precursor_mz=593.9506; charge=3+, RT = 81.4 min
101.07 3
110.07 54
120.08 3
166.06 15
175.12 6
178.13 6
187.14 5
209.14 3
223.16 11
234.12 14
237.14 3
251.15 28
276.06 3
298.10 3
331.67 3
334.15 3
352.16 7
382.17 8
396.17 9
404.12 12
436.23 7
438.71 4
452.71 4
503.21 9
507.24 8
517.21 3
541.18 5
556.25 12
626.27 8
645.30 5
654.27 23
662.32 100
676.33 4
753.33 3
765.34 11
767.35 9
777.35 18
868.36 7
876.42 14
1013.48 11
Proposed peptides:
  LHC[Carbamidomethyl]DQLHVDPENFR, probability 0.90
Modifications: carbamidomethylation on C3; Intensity explained: 83%; Bonds covered: 9 of 13; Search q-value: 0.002; Measured neutral mass: 1778.830 Da; Specificity: one end was not made by the enzyme
Peaks accounted for:
ion	m/z
y1+	175.12
y3+	436.23
y5+	662.32
y5++	331.67
y6+	777.35
y7+	876.42
y7++	438.71
y8+	1013.48
y8++	507.24
y12++	765.34
y13+++	556.25
b2+	251.15
b5+	654.27
b6+	767.35
b7++	452.71
y5-NH3+	645.30
y11-H2O++	676.33
a2+	223.16
a5+	626.27
internal HV-CO	209.14
internal HV	237.14
internal C[Carbamidomethyl]D	276.06
internal HC[Carbamidomethyl]	298.10
internal HVD	352.16
internal C[Carbamidomethyl]DQ	404.12
internal C[Carbamidomethyl]DQL	517.21
internal HC[Carbamidomethyl]DQ	541.18
imm Q	101.07
imm H	110.07
imm F	120.08

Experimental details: Sampled organism(s): Sus scrofa domesticus. The digesting enzyme was trypsin. Instrument and fragmentation method: Q Exactive HF, HCD.